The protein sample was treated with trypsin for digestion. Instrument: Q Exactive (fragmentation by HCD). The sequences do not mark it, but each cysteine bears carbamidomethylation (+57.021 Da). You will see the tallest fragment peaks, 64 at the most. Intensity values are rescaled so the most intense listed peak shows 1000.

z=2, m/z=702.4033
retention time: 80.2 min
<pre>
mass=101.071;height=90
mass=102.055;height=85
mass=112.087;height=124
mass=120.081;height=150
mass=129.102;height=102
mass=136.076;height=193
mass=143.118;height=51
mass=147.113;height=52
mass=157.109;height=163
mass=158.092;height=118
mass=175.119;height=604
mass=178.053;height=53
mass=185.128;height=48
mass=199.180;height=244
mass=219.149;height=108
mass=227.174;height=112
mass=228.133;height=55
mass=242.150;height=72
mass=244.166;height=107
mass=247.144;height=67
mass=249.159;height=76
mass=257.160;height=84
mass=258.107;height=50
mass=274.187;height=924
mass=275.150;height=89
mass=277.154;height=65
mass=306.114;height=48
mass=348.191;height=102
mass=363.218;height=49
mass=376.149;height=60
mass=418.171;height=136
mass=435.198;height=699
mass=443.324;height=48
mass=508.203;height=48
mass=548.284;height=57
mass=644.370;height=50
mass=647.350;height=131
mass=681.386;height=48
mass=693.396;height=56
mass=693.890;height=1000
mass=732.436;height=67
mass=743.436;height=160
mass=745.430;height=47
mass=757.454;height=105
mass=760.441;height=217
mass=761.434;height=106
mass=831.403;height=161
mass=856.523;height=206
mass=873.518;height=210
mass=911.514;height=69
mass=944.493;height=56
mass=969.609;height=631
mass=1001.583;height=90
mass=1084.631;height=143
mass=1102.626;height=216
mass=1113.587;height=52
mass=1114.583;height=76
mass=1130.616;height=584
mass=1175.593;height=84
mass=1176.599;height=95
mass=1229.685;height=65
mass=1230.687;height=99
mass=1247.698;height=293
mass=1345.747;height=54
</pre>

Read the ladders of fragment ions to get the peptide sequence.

For the precursor at m/z 702.4033 in charge state 2+, the neutral mass is 1402.792 Da.

y ions: C-terminus first, starting mass water plus a proton (19.018):
y1 175.119: +156.101 = R
y2 274.187: +99.068 = V
y ion 644.370: +370.183 = an unassigned stretch
y ion 757.454: +113.084 = L/I
y ion 856.523: +99.069 = V
y ion 969.609: +113.086 = L/I
y ion 1084.631: +115.022 = D
y ion 1247.698: +163.067 = Y
From: last y ion; to: whole peptide (MH+); difference: 156.10 = R

b series, reading in from the N-terminus, initial value a proton (1.007):
b ion 435.198: +434.191 = an unassigned stretch
b ion 548.284: +113.086 = L/I
b ion 647.350: +99.066 = V
b ion 760.441: +113.091 = L/I
b ion 873.518: +113.077 = L/I
b ion 1001.583: +128.065 = Q
b ion 1130.616: +129.033 = E
b ion 1229.685: +99.069 = V
What remains between the final b ion and the whole peptide (MH+, less water)? 156.10 = R

RYDIVLIQEVR is the matched peptide, and its calculated mass is 1402.793 Da. Note that the steps do not separate L from I.

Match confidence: 0.99
Assigned peaks:
mz,ion
101.071,Imm-Q
102.055,Imm-E
112.087,Imm-R-NH3
136.076,Imm-Y
157.109,y1-H2O
158.092,y1-NH3
175.119,y1
199.180,int LI-CO
227.174,int LI
242.150,int IQ
257.160,y2-NH3
258.107,int QE
274.187,y2
418.171,b3-NH3
435.198,b3
548.284,b4
644.370,y5
647.350,b5
693.396,prec-H2O++
693.890,prec-NH3++
732.436,a6
757.454,y6
760.441,b6
856.523,y7
873.518,b7
969.609,y8
1001.583,b8
1084.631,y9
1102.626,a9
1113.587,b9-NH3
1130.616,b9
1229.685,b10
1230.687,b10 M+1
1247.698,y10